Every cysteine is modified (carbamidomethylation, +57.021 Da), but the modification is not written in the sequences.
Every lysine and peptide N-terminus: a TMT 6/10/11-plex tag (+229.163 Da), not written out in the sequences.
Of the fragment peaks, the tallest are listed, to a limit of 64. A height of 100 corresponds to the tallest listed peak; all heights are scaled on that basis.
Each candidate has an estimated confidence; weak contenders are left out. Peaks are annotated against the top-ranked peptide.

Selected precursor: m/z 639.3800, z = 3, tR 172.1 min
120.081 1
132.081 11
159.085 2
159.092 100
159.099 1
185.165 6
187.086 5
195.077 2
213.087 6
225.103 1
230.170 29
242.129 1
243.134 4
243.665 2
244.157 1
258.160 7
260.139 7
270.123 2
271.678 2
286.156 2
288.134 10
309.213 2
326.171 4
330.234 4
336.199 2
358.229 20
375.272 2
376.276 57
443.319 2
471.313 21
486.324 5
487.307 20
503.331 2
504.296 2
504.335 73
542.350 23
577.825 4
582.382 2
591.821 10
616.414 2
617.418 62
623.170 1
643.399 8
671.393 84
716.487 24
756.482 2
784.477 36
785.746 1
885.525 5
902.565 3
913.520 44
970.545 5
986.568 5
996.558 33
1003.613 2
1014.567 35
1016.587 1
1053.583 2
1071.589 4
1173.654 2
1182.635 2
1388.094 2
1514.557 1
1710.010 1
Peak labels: 376.276: y1 +K | 504.335: y2 +Q | 617.418: y3 +I | 309.213: y3++ | 716.487: y4 +V | 902.565: y5 +W | 1003.613: y6 +T | 358.229: b1 +Q | 471.313: b2 +L | 542.350: b3 +A | 671.393: b4 +E | 784.477: b5 +L | 913.520: b6 +E | 1014.567: b7 +T | 486.324: y2-H2O | 487.307: y2-NH3 | 244.157: y2-NH3++ | 996.558: b7-H2O | 1182.635: b8-H2O | 330.234: a1 | 443.319: a2 | 643.399: a4 | 756.482: a5 | 885.525: a6 | 986.568: a7 | 243.134: internal EL | 258.160: internal WV-CO | 260.139: internal TW-CO | 270.123: internal TW-H2O | 286.156: internal WV | 288.134: internal TW | 159.092: Imm-W | 230.170: whole tag
What it could be:
#1 QLAELETWVIQK, probability 99%
Chemical formula: C83[13C]8H148N18[15N]2O24
Calculated mass: 1915.1184 Da
Bonds covered: 11 of 11
Protein: Histone-lysine N-methyltransferase SETDB1 (SETDB1, Q15047)
Organism: Homo sapiens
Stretches of unproven order: none

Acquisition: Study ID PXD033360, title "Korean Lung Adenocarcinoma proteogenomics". Species: Homo sapiens. Experimental condition: material: lung tissue; clinical group: never-smoker lung adenocarcinoma without EGFR or ALK alteration; extract: tryptic peptides, high-pH reversed-phase fraction, global proteome; fraction: 8. The peptides result from digestion with trypsin. Recorded with HCD fragmentation (instrument: Q Exactive).